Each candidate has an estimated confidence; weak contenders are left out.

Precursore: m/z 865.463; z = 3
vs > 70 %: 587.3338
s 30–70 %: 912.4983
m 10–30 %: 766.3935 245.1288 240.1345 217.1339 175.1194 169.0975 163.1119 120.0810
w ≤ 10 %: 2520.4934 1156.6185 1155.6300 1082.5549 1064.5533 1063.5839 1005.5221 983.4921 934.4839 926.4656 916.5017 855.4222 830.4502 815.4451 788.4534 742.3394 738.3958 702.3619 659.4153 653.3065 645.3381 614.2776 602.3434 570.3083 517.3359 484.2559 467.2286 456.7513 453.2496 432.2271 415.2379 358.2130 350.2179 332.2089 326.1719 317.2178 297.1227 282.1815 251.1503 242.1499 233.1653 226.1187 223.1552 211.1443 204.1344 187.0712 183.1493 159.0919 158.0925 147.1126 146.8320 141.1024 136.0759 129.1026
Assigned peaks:
* 175.1194 = y1
* 587.3338 = y5
* 702.3619 = y6
* 815.4451 = y7
* 912.4983 = y8
* 456.7513 = y8++
* 1155.6300 = y11
* 614.2776 = b7
* 742.3394 = b8
* 855.4222 = b9
* 926.4656 = b10
* 983.4921 = b11
* 1082.5549 = b12
* 158.0925 = y1-NH3
* 570.3083 = y5-NH3
* 141.1024 = internal-PA-CO
* 169.0975 = internal-PA
* 183.1493 = internal-PL-CO
* 187.0712 = internal-GE
* 211.1443 = internal-PL
* 217.1339 = internal-PF-CO
* 242.1499 = internal-QL
* 245.1288 = internal-PF
* 282.1815 = internal-PAL
* 326.1719 = internal-PLD
* 358.2130 = internal-PFL
* 415.2379 = internal-PFLG
* 120.0810 = imm(F)
Call: GGGEELAQLAGVPFLGSVPLDPALMR
Estimated confidence: fairly high, 90%
Mods: none; Elemental formula: C116H188N30O35S; Monoisotopic mass: 2593.3574 Da; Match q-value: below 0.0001; Organism: Homo sapiens; Measured neutral mass: 2593.367 Da; Residues whose order the peaks leave open: G1-A7, P13-L15, G16-V18, P22-M25

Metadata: The sample was sourced from Homo sapiens. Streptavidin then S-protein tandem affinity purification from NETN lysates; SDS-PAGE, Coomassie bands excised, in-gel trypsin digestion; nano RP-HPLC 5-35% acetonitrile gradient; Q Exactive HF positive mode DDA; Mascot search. Experimental condition: strain: HEK293T; material: cells; genotype: overexpression of SFB-tagged ASF1A; treatment: bait: SFB-ASF1A; extract: tandem affinity purification. Peptides were produced with trypsin as the protease. Note that the data were acquired on Q Exactive HF with HCD fragmentation.